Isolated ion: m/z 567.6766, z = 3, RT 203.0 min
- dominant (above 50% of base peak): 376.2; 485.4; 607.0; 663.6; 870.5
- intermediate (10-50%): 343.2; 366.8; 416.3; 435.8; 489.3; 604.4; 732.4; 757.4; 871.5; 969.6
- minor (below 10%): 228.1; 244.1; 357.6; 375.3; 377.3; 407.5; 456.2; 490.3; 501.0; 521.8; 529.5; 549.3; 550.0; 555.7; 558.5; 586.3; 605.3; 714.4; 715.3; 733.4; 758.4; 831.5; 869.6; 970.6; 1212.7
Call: (tmt)-AEVDLIVQDLK(tmt)
Chance of being right: 0.99
Modified residues: a TMT 6/10/11-plex tag on the N-terminus and a TMT 6/10/11-plex tag on K11 | Protein: Selenocysteine lyase (Scly, Q68FT9) | Position in protein: 412-422 | Taxon: Rattus norvegicus | Observed mass: 1700.008 Da
Explained peaks:
366.8: y4++
376.2: y1+
377.3: y1+ iso1
416.3: y5++
435.8: b6++
485.4: b7++
489.3: y2+
490.3: y2+ iso1
549.3: b8++
586.3: y3-H2O+
604.4: y3+
605.3: y3+ iso1
607.0: b9++
663.6: b10++
714.4: y4-H2O+
732.4: y4+
733.4: y4+ iso1
757.4: b5+
758.4: b5+ iso1
831.5: y5+
870.5: b6+
871.5: b6+ iso1
969.6: b7+
970.6: b7+ iso1
1212.7: b9+

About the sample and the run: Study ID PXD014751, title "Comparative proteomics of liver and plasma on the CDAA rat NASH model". The sample comes from Rattus norvegicus. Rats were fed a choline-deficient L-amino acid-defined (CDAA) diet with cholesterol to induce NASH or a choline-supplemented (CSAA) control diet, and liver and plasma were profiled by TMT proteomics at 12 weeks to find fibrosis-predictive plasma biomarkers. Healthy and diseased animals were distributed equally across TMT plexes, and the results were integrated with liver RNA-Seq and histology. Conditions of this sample: strain: Han Wistar (RjHan:WI); time: 12 weeks on diet; diet: CDAA and CSAA animals mixed in one TMT plex. The digest was prepared with trypsin. Instrument used: Orbitrap Fusion Lumos. Fragmentation used: CID. MS2 resolution: low (0.5 m/z tolerance).